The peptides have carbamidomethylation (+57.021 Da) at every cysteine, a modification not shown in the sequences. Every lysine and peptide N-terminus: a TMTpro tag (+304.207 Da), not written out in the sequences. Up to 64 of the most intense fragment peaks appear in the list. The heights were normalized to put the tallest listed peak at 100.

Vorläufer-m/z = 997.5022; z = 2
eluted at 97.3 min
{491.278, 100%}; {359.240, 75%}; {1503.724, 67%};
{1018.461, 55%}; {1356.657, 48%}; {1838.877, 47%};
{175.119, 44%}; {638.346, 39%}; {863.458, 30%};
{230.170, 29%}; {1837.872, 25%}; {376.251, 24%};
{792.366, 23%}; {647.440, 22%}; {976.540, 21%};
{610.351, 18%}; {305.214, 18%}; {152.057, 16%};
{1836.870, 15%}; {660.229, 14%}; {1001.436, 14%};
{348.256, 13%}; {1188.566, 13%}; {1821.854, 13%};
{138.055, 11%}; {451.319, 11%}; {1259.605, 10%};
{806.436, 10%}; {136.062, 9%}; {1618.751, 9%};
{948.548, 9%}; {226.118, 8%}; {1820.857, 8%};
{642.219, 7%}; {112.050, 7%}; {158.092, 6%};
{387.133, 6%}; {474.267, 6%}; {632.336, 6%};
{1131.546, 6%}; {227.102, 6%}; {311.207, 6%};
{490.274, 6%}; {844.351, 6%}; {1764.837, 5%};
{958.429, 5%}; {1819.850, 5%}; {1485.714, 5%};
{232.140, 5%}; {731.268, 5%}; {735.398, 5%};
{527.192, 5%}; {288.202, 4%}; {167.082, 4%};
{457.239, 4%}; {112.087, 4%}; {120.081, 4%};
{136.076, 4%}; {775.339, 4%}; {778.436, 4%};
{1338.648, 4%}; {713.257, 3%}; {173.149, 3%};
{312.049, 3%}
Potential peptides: {"ADFPAGIPECGTDALR": "99%"}
Molecular formula: C80[13C]7H137N21[15N]2O28S; Calculated mass: 1992.9900 Da; Explained intensity: 72%; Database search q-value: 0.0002; From protein: Valine--tRNA ligase (VARS1, P26640); Location: 908-923; Taxon: Homo sapiens; Precursor neutral mass: 1992.990 Da; Stretches of unproven order: P8-E9, G11-T12
Interpreted peaks:
| m/z | ion |
|---|---|
| 491.28 | b2 |
| 359.24 | y3 |
| 1503.72 | y14 |
| 1018.46 | y9 |
| 1356.66 | y13 |
| 175.12 | y1 |
| 638.35 | b3 |
| 863.46 | b6 |
| 376.25 | b1 |
| 792.37 | y7 |
| 976.54 | b7 |
| 610.35 | a3 |
| 305.21 | tag ion |
| 660.23 | int PECGTD |
| 1001.44 | y9-NH3 |
| 348.26 | a1 |
| 1188.57 | y11 |
| 1259.61 | y12 |
| 806.44 | b5 |
| 1618.75 | y15 |
| 948.55 | a7 |
| 226.12 | int PAG |
| 158.09 | y1-NH3 |
| 387.13 | int PEC |
| 474.27 | y4 |
| 632.34 | y6 |
| 1131.55 | y10 |
| 227.10 | int PE |
| 1485.71 | y14-H2O |
| 735.40 | b4 |
| 288.20 | y2 |
| 457.24 | y4-NH3 |
| 112.09 | immonium R-NH3 |
| 120.08 | immonium F |
| 775.34 | y7-NH3 |
| 778.44 | a5 |
| 1338.65 | y13-H2O |

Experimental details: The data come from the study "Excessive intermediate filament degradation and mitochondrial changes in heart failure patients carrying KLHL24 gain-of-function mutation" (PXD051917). Origin (species): Homo sapiens. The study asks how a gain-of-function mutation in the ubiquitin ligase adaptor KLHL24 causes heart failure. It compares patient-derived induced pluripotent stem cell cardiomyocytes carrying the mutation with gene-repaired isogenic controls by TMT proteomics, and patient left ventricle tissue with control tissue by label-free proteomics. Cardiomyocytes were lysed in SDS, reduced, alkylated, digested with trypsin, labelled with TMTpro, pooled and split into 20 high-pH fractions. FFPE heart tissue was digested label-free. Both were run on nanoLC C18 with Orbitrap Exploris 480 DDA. Peptides were produced with trypsin as the protease. Tandem mass spectra were obtained on Orbitrap Exploris 480 by means of HCD fragmentation.